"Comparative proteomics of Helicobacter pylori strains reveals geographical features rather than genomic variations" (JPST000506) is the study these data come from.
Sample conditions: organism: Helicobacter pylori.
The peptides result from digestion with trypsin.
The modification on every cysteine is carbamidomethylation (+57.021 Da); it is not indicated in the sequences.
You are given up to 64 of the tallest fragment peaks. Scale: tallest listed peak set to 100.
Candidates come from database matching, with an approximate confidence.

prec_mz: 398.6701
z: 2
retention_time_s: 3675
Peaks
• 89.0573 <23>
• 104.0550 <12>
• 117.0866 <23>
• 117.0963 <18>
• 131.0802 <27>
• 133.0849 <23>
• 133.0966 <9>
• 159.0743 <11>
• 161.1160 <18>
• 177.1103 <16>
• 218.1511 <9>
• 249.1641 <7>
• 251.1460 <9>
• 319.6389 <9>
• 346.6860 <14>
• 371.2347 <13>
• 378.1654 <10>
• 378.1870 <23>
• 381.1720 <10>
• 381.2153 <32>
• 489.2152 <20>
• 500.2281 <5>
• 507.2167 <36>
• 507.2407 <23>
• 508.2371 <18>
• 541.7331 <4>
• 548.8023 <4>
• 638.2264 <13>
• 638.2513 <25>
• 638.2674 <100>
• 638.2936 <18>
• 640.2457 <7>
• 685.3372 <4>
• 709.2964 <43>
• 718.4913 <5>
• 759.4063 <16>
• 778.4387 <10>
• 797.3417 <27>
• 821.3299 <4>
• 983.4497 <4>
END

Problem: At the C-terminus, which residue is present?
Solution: Lysine (K).

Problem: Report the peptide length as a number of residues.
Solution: Residue count: 7.

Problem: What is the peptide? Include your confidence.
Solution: SAMECAK
Probability: 98%

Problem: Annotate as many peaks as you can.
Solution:
y5: 638.2674
y6: 709.2964
y4: 507.2167
a2: 131.0802
y3: 378.1870
y4-H2O: 489.2152
M immonium: 104.0550
b2: 159.0743
y2: 218.1511
y5^2+: 319.6389